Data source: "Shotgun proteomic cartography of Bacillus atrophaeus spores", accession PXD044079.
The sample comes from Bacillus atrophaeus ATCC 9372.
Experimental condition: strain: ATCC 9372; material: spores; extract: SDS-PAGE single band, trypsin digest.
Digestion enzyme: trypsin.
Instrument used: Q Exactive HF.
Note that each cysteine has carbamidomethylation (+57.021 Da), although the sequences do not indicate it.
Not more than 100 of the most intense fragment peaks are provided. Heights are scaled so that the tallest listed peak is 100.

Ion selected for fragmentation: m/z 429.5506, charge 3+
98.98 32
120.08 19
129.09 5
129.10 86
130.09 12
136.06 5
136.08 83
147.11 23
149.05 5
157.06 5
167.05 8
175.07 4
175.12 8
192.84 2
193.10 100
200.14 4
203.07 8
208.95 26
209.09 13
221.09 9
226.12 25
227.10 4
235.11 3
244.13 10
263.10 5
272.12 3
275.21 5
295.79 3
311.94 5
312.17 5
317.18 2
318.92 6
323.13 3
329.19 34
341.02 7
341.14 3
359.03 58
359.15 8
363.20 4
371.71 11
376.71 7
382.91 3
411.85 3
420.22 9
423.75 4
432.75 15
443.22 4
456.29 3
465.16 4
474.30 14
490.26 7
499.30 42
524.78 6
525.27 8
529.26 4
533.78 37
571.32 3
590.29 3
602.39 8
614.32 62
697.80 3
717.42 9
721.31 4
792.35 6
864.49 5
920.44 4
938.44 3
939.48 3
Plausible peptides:
1) GYSDFDKGAAKK [0.99]
Chemical formula: C57H87N15O19 | Theoretical neutral mass: 1285.6303 Da | Mass error: -0.2 ppm | Backbone bonds with an ion: 8 of 11 | Protein match: Dehydrogenase (BATR1942_18190, A0ABM5M369) | Measured neutral mass: 1285.630 Da
Peak labels:
147.11 y1
275.21 y2
474.30 y5
602.39 y6
717.42 y7
864.49 y8
432.75 y8 2+
490.26 y9 2+
533.78 y10 2+
221.09 b2
129.10 y1-H2O
130.09 y1-NH3
423.75 y8-H2O 2+
524.78 y10-H2O 2+
525.27 y10-NH3 2+
193.10 a2
465.16 internal-SDFD
120.08 immonium F
136.08 immonium Y